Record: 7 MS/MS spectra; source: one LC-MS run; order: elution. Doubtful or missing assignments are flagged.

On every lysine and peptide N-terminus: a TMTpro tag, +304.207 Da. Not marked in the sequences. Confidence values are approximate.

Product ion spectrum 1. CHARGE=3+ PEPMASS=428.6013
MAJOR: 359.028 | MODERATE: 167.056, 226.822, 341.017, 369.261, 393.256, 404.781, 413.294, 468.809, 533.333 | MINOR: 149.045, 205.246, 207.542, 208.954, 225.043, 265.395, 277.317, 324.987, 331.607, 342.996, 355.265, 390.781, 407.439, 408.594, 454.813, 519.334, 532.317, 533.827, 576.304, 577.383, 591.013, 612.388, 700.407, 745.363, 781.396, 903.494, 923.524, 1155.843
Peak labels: no ion series assigned
Putative IDs: unknown
Observed mass: 1282.782 Da

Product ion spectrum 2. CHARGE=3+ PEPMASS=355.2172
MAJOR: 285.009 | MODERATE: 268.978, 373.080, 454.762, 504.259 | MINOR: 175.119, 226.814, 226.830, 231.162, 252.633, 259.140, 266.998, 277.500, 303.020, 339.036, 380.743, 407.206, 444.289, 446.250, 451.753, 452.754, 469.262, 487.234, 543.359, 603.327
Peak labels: no ion series assigned
Putative IDs: unassigned
Observed mass: 1062.630 Da

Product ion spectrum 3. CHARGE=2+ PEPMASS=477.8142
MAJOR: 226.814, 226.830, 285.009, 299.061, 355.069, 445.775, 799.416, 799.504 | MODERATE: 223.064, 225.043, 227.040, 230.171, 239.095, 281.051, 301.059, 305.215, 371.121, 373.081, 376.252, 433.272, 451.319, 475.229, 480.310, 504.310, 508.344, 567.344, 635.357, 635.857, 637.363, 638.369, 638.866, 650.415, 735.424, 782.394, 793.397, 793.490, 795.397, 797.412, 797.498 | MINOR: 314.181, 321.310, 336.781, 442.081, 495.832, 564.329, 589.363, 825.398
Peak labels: no ion series assigned
Putative IDs: unidentified
Observed mass: 953.614 Da

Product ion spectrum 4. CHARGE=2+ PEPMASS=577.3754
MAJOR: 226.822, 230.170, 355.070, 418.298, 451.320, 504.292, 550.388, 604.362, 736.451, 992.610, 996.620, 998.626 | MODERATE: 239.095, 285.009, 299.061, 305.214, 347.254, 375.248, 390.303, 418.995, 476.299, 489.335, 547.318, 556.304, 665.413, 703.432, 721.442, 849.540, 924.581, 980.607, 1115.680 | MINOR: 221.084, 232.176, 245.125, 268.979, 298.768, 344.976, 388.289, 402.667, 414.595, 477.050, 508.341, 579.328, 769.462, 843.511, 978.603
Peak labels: no ion series assigned
Putative IDs: not identified
Observed mass: 1152.736 Da

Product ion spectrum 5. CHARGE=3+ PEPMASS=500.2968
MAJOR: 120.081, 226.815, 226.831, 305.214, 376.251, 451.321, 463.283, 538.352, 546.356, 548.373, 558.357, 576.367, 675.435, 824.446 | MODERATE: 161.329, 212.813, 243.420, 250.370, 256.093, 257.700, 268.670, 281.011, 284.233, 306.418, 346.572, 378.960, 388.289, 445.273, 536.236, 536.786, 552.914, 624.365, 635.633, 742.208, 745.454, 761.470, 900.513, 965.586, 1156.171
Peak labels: no ion series assigned
Putative IDs: not identified
Observed mass: 1497.869 Da

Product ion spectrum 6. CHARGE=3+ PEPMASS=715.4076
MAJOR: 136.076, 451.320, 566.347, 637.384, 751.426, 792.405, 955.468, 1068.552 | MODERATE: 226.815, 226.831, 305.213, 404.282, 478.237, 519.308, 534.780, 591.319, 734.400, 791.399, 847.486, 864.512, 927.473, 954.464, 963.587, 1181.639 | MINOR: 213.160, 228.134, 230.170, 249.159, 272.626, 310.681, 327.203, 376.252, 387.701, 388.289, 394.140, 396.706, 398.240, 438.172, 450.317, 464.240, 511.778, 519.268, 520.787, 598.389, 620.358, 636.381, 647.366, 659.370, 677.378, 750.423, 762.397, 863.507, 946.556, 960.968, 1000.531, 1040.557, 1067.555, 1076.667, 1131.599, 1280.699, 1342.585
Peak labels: no ion series assigned
Putative IDs: no reliable match
Observed mass: 2143.201 Da

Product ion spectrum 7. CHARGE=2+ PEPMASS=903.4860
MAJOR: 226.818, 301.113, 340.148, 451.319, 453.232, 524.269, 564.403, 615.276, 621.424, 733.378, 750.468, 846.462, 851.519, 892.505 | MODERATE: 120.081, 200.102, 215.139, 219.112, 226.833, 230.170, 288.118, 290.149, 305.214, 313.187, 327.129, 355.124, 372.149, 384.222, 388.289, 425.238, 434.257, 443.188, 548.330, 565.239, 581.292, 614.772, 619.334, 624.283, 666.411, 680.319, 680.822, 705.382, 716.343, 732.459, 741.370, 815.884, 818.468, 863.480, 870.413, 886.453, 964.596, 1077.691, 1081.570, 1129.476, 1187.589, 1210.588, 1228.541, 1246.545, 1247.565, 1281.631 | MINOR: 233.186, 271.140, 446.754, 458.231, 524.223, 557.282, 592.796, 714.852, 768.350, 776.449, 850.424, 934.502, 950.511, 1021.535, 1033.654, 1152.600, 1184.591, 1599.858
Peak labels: no ion series assigned
Putative IDs: no peptide assigned
Observed mass: 1804.957 Da

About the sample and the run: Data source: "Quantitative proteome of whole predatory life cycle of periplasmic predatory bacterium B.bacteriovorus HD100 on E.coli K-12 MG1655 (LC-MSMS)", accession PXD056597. Sample organism: Bdellovibrio bacteriovorus HD100. The sample: strain: HD100 and K-12 MG1655; material: cell pellet; genotype: wild type; medium: Ca/HEPES buffer. Protein cleavage by trypsin. MS/MS acquired on Orbitrap Fusion Lumos.